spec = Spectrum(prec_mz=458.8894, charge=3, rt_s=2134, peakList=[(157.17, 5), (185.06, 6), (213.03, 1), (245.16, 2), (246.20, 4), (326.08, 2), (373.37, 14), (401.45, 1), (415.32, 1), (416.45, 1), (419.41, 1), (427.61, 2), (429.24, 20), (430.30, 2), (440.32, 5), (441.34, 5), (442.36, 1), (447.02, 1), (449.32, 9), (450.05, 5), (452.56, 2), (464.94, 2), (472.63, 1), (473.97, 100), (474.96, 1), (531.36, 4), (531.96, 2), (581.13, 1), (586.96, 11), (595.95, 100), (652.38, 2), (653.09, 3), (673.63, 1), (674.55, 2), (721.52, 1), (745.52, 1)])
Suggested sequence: ALEDPKSEWGDK 90%
Mods: none; Formula: C60H91N15O22; Protein match: Elongation factor Tu (tuf, A0A1M5ZS90); Taxon: Butyrivibrio fibrisolvens; Measured neutral mass: 1373.646 Da
Assigned peaks:
157.17: a2
185.06: b2
429.24: b4
430.30: b4 M+1
473.97: y8++
531.36: y9++
586.96: y10-H2O++
595.95: y10++
652.38: y11++

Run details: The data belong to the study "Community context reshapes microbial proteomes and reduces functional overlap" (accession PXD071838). The digest was prepared with trypsin. MS/MS fragmentation: CID. Fragments were measured at unit resolution, so match them within 0.5 m/z.